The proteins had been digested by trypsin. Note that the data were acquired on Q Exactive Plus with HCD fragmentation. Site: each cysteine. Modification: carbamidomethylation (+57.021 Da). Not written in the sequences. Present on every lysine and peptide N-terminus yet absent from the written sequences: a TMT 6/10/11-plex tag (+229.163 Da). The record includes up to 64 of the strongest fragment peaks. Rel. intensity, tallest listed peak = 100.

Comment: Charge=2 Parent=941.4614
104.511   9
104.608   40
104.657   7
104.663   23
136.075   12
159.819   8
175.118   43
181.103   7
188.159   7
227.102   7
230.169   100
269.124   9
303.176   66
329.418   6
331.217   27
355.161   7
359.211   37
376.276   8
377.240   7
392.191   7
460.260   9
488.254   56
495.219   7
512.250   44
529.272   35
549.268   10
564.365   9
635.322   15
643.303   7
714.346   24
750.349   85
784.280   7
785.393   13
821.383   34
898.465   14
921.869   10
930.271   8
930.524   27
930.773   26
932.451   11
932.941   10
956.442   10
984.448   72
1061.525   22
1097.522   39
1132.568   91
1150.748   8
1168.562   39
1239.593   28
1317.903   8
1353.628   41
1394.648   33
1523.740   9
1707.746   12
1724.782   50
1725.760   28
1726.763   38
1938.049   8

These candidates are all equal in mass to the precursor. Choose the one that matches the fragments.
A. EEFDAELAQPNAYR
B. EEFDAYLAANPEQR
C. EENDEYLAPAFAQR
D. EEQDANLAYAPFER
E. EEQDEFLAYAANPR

B

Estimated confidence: 99%
What each peak is:
  175.118 y1
  303.176 y2
  529.272 y4
  643.303 y5
  714.346 y6
  785.393 y7
  898.465 y8
  1061.525 y9
  1132.568 y10
  1394.648 y12
  1523.740 y13
  359.211 b1
  488.254 b2
  635.322 b3
  750.349 b4
  821.383 b5
  984.448 b6
  1097.522 b7
  1168.562 b8
  1239.593 b9
  1353.628 b10
  512.250 y4-NH3
  331.217 a1
  460.260 a2
  932.451 precursor-H2O 2+
  932.941 precursor-NH3 2+
  227.102 internal-PE
  355.161 internal-PEQ
  136.075 immonium Y
  230.169 tag ion